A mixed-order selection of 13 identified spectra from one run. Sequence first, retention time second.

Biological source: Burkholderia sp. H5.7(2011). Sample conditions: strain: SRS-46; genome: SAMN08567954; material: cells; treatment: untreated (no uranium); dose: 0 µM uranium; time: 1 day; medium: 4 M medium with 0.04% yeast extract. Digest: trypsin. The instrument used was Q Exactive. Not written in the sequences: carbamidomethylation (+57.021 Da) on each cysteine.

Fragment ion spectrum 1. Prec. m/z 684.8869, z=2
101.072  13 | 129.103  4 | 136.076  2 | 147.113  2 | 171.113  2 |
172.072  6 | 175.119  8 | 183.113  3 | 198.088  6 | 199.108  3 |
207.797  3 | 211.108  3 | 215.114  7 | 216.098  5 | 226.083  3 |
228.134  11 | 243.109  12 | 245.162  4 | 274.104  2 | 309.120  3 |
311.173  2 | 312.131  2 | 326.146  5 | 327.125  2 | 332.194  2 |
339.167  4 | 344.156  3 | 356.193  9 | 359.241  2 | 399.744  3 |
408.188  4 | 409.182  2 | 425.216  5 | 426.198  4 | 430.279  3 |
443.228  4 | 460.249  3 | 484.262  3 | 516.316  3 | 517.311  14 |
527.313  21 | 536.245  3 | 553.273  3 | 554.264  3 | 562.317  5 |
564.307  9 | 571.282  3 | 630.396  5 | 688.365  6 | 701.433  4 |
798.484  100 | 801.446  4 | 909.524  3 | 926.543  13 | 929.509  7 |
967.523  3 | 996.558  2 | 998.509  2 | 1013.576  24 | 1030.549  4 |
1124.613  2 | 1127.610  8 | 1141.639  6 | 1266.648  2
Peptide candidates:
  LNQSQPAISAALR	0.99
Fragment matches:
175.12	y1
359.24	y3
430.28	y4
517.31	y5
630.40	y6
701.43	y7
798.48	y8
399.74	y8^2
926.54	y9
1013.58	y10
1141.64	y11
228.13	b2
356.19	b3
443.23	b4
571.28	b5
909.52	y9-NH3
996.56	y10-NH3
1124.61	y11-NH3
562.32	y11-H2O^2
211.11	b2-NH3
339.17	b3-NH3
425.22	b4-H2O
426.20	b4-NH3
553.27	b5-H2O
554.26	b5-NH3
198.09	internal QS-H2O
215.11	internal NQ-CO
216.10	internal QS
243.11	internal NQ
326.15	internal QSQ-H2O
344.16	internal QSQ
101.07	imm Q
Recorded at 32.2 min

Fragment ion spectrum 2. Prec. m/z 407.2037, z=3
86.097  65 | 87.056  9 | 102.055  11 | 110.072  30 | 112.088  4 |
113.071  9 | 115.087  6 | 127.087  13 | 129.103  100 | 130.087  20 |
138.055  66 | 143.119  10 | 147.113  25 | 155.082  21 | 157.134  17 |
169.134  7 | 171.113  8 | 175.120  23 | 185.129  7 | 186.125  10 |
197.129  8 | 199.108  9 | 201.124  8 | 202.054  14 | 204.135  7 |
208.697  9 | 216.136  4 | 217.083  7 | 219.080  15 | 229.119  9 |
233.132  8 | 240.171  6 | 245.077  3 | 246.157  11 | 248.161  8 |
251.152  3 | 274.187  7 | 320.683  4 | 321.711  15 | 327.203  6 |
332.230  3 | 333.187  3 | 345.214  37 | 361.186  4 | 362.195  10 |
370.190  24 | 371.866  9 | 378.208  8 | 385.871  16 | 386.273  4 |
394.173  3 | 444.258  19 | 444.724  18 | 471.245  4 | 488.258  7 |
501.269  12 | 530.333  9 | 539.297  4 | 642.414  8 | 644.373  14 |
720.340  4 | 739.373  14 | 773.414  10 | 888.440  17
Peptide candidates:
  AM[+15.9949]LDENGKPTK	0.99
Fragment matches:
147.11	y1
248.16	y2
345.21	y3
530.33	y5
644.37	y6
773.41	y7
888.44	y8
444.72	y8^2
501.27	y9^2
219.08	b2
129.10	y1-H2O
130.09	y1-NH3
327.20	y3-H2O
378.21	y7-H2O^2
155.08	b2-CH4SO
385.87	precursor-CH4SO^3
86.10	imm L/I
87.06	imm N
102.06	imm E
Recorded at 17.3 min

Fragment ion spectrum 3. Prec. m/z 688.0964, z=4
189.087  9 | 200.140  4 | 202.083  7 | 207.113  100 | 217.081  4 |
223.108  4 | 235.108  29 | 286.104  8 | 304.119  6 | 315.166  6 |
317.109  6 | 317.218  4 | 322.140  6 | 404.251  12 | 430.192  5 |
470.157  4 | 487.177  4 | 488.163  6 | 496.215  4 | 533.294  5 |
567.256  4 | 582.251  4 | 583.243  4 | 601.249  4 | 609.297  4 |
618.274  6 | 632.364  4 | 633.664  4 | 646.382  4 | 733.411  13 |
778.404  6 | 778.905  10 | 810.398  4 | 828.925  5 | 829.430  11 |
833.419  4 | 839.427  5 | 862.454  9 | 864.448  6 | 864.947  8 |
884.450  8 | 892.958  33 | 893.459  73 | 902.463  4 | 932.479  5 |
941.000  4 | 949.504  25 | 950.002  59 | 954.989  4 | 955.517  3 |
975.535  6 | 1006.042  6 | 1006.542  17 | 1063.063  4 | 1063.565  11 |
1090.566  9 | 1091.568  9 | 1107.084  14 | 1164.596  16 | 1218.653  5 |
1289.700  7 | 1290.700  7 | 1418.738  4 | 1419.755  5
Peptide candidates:
  AYSTDSNLLGATHEAKDLESLESGIK	0.99
Fragment matches:
317.22	y3
404.25	y4
533.29	y5
646.38	y6
733.41	y7
862.45	y8
975.54	y9
1090.57	y10
1218.65	y11
1289.70	y12
1418.74	y13
778.40	y14^2
828.93	y15^2
864.45	y16^2
892.96	y17^2
949.50	y18^2
1006.04	y19^2
1063.06	y20^2
235.11	b2
322.14	b3
884.45	y17-NH3^2
207.11	a2
189.09	internal ST
200.14	internal AK
202.08	internal SN
217.08	internal TD
315.17	internal SNL
317.11	internal DSN
430.19	internal DSNL
778.91	y14^2+i
864.95	y16^2+i
1091.57	y10+i
1290.70	y12+i
Recorded at 43.2 min

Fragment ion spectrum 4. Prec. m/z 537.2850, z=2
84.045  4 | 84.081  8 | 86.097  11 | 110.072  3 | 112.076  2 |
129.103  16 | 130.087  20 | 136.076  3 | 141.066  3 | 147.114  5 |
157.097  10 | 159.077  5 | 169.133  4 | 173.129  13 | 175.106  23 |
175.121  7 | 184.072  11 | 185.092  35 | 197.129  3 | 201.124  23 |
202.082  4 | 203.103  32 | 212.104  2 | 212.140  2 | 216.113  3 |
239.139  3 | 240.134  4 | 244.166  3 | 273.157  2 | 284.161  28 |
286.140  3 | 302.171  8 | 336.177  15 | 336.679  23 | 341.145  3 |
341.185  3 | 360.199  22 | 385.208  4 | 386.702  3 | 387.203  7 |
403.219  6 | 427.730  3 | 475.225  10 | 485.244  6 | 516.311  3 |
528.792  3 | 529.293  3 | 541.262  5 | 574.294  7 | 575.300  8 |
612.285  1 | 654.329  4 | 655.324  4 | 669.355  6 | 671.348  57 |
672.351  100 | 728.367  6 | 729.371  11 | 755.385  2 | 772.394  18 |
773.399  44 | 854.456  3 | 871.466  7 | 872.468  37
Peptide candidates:
  TTVTPVDANR	0.99
Fragment matches:
175.12	y1
360.20	y3
475.23	y4
574.29	y5
671.35	y6
336.18	y6^2
772.39	y7
386.70	y7^2
871.47	y8
203.10	b2
302.17	b3
403.22	b4
185.09	b2-H2O
284.16	b3-H2O
385.21	b4-H2O
175.11	a2
286.14	internal VDA
Recorded at 22.2 min

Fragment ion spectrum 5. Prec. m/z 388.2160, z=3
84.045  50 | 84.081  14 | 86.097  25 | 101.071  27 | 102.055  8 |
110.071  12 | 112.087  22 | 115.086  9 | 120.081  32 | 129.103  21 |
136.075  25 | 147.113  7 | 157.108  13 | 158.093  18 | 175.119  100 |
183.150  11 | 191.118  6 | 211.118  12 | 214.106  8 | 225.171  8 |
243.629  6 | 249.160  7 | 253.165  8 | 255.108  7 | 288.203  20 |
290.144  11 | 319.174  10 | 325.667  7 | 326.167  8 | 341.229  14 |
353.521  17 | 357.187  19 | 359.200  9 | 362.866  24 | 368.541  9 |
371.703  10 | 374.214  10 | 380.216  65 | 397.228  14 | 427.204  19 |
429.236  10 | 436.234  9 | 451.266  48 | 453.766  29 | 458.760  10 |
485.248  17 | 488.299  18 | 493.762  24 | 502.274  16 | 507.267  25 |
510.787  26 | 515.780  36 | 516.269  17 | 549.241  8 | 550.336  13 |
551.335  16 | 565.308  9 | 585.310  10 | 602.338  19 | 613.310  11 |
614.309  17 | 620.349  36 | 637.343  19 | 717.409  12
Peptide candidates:
  AREQQVYLR	0.99
Fragment matches:
175.12	y1
288.20	y2
451.27	y3
550.34	y4
357.19	b3
485.25	b4
613.31	b5
157.11	y1-H2O
158.09	y1-NH3
211.12	b2-NH3
585.31	a5
84.05	imm E-H2O
86.10	imm L/I
101.07	imm Q
102.06	imm E
112.09	imm R-NH3
136.08	imm Y
Recorded at 23.9 min

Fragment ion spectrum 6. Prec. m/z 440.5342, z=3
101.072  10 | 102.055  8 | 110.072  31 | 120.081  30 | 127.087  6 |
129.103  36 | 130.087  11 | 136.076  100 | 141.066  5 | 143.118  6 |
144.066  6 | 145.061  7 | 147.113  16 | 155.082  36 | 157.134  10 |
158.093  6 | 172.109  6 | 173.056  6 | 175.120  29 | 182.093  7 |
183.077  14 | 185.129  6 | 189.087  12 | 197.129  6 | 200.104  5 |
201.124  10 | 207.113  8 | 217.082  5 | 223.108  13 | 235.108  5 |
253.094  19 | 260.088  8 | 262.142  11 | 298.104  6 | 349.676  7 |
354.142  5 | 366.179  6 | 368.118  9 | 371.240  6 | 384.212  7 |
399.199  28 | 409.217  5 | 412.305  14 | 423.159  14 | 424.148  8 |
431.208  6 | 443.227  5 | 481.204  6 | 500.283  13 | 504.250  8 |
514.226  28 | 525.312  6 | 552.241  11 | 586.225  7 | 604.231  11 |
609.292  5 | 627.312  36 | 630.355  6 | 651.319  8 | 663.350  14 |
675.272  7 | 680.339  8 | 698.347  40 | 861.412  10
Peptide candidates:
  QADGSYALDHDK	0.99
Fragment matches:
147.11	y1
262.14	y2
399.20	y3
514.23	y4
627.31	y5
698.35	y6
349.68	y6^2
861.41	y7
431.21	y7^2
200.10	b2
129.10	y1-H2O
130.09	y1-NH3
680.34	y6-H2O
552.24	y10-NH3^2
182.09	b2-H2O
183.08	b2-NH3
298.10	b3-NH3
354.14	b4-H2O
604.23	b6-H2O
675.27	b7-H2O
101.07	a1
172.11	a2
145.06	internal GS
157.13	internal AL-CO
173.06	internal DG
185.13	internal AL
207.11	internal YA-CO
235.11	internal YA
253.09	internal DH
260.09	internal DGS
366.18	internal LDH
368.12	internal DHD
481.20	internal LDHD
110.07	imm H
136.08	imm Y
Recorded at 21.1 min

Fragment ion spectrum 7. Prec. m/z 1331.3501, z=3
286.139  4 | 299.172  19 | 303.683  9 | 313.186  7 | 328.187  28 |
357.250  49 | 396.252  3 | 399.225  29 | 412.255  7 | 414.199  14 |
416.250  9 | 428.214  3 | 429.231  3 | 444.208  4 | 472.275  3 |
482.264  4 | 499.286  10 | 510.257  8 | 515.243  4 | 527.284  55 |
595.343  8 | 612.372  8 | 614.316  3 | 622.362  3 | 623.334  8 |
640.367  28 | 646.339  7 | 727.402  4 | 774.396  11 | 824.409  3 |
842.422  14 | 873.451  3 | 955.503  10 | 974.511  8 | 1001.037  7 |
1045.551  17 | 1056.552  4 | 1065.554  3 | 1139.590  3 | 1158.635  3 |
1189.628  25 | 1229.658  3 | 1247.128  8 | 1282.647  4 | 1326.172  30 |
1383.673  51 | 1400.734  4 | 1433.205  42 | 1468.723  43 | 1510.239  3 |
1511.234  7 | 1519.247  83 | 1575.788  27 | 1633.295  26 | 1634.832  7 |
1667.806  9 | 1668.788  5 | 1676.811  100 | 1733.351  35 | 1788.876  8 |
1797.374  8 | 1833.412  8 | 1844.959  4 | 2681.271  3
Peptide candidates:
  LDVAQISDITAVDSADTFERPIYAGNAIATVQSSDPIK	0.99
Fragment matches:
357.25	y3
472.28	y4
646.34	y6
774.40	y7
873.45	y8
974.51	y9
1045.55	y10
1158.64	y11
1229.66	y12
1400.73	y14
1634.83	y16
1844.96	y18
1001.04	y19^2
1065.55	y20^2
1189.63	y22^2
1247.13	y23^2
1282.65	y24^2
1326.17	y25^2
1383.67	y26^2
1433.21	y27^2
1468.72	y28^2
1519.25	y29^2
1575.79	y30^2
1633.30	y31^2
1676.81	y32^2
1733.35	y33^2
1797.37	y34^2
328.19	b3
399.23	b4
527.28	b5
640.37	b6
727.40	b7
842.42	b8
955.50	b9
1056.55	b10
1510.24	y29-H2O^2
1667.81	y32-H2O^2
1788.88	y34-NH3^2
510.26	b5-NH3
622.36	b6-H2O
623.33	b6-NH3
824.41	b8-H2O
499.29	a5
612.37	a6
286.14	internal DVA
299.17	internal VAQ
313.19	internal AQI
412.26	internal VAQI
414.20	internal DVAQ
429.23	internal ISDI
444.21	internal QISD
Recorded at 53.0 min

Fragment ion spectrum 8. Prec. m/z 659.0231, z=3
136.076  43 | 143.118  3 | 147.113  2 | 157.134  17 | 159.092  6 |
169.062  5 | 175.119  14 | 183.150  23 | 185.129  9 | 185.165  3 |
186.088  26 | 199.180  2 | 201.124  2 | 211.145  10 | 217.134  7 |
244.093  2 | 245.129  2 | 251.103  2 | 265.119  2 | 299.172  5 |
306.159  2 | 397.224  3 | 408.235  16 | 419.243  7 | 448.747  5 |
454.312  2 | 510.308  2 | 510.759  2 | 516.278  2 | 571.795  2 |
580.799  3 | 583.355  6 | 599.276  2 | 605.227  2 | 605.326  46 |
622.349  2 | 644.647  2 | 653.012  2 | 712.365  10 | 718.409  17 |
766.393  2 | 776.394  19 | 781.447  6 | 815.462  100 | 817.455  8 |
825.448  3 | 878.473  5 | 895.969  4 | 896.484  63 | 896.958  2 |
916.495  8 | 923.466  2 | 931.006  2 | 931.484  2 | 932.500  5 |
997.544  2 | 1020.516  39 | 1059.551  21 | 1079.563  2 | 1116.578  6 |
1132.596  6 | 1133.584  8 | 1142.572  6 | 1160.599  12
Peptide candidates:
  ALLREPTDYTPIWLMR	0.99
Fragment matches:
175.12	y1
306.16	y2
419.24	y3
605.33	y4
718.41	y5
815.46	y6
408.24	y6^2
916.50	y7
1079.56	y8
895.97	y14^2
185.13	b2
454.31	b4
583.36	b5
781.45	b7
896.48	b8
448.75	b8^2
1059.55	b9
1160.60	b10
580.80	b10^2
878.47	b8-H2O
1142.57	b10-H2O
571.80	b10-H2O^2
157.13	a2
1132.60	a10
653.01	precursor-H2O^3
183.15	internal PI-CO
211.15	internal PI
265.12	internal YT
397.22	internal PIW
510.31	internal PIWL
136.08	imm Y
159.09	imm W
Recorded at 49.3 min

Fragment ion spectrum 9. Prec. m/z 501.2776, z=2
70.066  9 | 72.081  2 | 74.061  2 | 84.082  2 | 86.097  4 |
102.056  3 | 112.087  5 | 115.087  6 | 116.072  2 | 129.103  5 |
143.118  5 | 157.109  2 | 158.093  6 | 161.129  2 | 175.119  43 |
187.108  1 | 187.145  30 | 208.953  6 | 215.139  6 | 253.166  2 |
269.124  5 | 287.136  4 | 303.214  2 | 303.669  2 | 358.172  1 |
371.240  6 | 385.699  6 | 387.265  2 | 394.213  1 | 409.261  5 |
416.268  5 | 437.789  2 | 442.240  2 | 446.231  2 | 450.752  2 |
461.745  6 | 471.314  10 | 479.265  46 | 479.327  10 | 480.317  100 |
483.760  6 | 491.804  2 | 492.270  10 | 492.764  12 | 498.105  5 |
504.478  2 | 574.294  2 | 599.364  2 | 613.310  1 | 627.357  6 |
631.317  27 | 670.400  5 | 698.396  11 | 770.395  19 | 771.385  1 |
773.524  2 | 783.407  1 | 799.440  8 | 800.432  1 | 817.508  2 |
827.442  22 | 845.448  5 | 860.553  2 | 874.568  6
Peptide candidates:
  TLRGQAAER	0.99
Fragment matches:
175.12	y1
574.29	y5
631.32	y6
394.21	y7^2
450.75	y8^2
215.14	b2
371.24	b3
627.36	b6
698.40	b7
827.44	b8
157.11	y1-H2O
158.09	y1-NH3
287.14	y2-NH3
358.17	y3-NH3
613.31	y6-H2O
770.40	y7-NH3
385.70	y7-NH3^2
442.24	y8-NH3^2
74.06	a1
187.15	a2
599.36	a6
670.40	a7
799.44	a8
492.27	precursor-H2O^2
492.76	precursor-NH3^2
86.10	imm L/I
102.06	imm E
112.09	imm R-NH3
Recorded at 16.3 min

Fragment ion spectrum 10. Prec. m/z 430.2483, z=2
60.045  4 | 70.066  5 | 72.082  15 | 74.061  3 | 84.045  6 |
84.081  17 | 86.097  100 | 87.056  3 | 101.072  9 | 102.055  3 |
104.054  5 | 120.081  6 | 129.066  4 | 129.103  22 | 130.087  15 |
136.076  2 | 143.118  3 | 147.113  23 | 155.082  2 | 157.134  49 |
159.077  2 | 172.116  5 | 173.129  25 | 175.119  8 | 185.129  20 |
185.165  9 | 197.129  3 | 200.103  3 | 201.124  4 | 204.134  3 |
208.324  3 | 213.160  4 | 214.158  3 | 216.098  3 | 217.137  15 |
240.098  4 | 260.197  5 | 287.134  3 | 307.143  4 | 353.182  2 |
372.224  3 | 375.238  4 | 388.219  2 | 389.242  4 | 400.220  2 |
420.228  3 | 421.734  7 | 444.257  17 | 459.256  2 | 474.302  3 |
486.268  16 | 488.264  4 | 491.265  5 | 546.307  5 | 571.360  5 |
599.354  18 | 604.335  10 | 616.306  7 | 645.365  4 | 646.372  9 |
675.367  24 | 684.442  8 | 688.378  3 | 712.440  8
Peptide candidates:
  ALASQLEK	0.85
Fragment matches:
147.11	y1
389.24	y3
604.34	y5
675.37	y6
185.13	b2
129.10	y1-H2O
130.09	y1-NH3
157.13	a2
421.73	precursor-NH3^2
159.08	internal AS
216.10	internal SQ
287.13	internal ASQ
400.22	internal LASQ
60.05	imm S
84.05	imm E-H2O
84.08	imm K-NH3
86.10	imm L/I
101.07	imm Q
102.06	imm E
Recorded at 23.7 min

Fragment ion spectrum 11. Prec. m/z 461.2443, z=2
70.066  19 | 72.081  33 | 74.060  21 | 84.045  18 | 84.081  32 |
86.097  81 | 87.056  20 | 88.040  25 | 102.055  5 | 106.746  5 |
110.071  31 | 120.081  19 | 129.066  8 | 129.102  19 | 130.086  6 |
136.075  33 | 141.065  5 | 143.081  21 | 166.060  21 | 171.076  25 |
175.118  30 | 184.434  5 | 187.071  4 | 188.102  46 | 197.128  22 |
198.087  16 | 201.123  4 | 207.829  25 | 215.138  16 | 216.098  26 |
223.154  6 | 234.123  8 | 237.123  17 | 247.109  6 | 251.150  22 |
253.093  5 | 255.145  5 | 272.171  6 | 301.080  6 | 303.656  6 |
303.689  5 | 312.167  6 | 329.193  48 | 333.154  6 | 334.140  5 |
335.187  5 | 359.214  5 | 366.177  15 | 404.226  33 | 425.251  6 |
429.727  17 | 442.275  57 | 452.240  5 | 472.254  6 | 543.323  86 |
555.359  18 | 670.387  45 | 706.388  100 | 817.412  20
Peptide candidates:
  NTYTLGPR	0.99
Fragment matches:
175.12	y1
272.17	y2
329.19	y3
442.28	y4
543.32	y5
706.39	y6
404.23	y7^2
216.10	b2
255.15	y2-NH3
312.17	y3-NH3
425.25	y4-NH3
198.09	b2-H2O
87.06	a1
188.10	a2
452.24	precursor-H2O^2
197.13	internal TL-H2O
215.14	internal TL
70.07	imm P
74.06	imm T
86.10	imm L/I
136.08	imm Y
Recorded at 26.7 min

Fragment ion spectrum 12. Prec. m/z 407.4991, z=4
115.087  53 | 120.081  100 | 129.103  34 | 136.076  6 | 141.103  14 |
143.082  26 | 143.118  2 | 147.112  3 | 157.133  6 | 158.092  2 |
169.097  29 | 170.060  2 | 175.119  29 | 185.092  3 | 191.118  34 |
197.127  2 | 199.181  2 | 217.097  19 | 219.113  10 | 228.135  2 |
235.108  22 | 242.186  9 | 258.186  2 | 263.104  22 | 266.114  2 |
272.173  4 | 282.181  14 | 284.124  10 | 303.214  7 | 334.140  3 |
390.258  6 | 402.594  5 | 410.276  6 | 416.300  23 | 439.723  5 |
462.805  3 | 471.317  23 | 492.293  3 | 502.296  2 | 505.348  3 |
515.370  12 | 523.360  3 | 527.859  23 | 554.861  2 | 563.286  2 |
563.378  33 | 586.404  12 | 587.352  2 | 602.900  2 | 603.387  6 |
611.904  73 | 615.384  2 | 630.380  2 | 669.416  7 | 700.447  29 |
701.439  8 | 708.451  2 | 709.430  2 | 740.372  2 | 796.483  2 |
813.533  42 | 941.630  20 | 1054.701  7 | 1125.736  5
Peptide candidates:
  AAFDPALKLNAVIKR	0.99
Fragment matches:
175.12	y1
303.21	y2
416.30	y3
515.37	y4
258.19	y4^2
586.40	y5
700.45	y6
813.53	y7
941.63	y8
471.32	y8^2
527.86	y9^2
563.38	y10^2
611.90	y11^2
669.42	y12^2
143.08	b2
158.09	y1-NH3
462.81	y8-NH3^2
554.86	y10-NH3^2
603.39	y11-NH3^2
115.09	a2
141.10	internal PA-CO
169.10	internal PA
191.12	internal AF-CO
219.11	internal AF
228.14	internal LN
235.11	internal FD-CO
242.19	internal LK
263.10	internal FD
282.18	internal PAL
284.12	internal DPA
334.14	internal AFD
410.28	internal PALK
523.36	internal PALKL
120.08	imm F
Recorded at 37.6 min

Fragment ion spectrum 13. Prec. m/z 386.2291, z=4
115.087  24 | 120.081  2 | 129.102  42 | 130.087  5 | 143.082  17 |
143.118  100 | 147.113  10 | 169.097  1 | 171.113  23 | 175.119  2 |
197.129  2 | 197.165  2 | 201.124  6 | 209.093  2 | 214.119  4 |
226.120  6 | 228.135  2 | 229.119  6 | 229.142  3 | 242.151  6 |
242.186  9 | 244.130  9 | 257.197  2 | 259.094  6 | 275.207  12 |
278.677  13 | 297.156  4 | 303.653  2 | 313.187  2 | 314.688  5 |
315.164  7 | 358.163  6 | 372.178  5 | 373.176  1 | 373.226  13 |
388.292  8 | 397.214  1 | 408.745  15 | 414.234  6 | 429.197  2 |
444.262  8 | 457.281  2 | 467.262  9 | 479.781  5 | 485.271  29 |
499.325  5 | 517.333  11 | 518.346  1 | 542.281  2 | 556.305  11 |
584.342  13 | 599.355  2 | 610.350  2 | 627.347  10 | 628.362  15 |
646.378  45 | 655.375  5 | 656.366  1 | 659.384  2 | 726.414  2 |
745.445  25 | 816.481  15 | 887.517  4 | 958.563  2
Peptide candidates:
  GIDKAVAAAVEELKK	0.99
Fragment matches:
147.11	y1
275.21	y2
388.29	y3
517.33	y4
646.38	y5
745.45	y6
373.23	y6^2
816.48	y7
408.75	y7^2
887.52	y8
444.26	y8^2
958.56	y9
479.78	y9^2
171.11	b2
414.23	b4
485.27	b5
584.34	b6
655.38	b7
726.41	b8
129.10	y1-H2O
130.09	y1-NH3
257.20	y2-H2O
499.33	y4-H2O
628.36	y5-H2O
314.69	y5-H2O^2
467.26	b5-H2O
143.12	a2
115.09	internal AA-CO
143.08	internal AA
201.12	internal ID-CO
214.12	internal AAA
229.12	internal ID
242.15	internal AVA
242.19	internal LK
244.13	internal DK
259.09	internal EE
313.19	internal AVAA
315.16	internal DKA
358.16	internal VEE
372.18	internal EEL
429.20	internal AVEE
Recorded at 40.7 min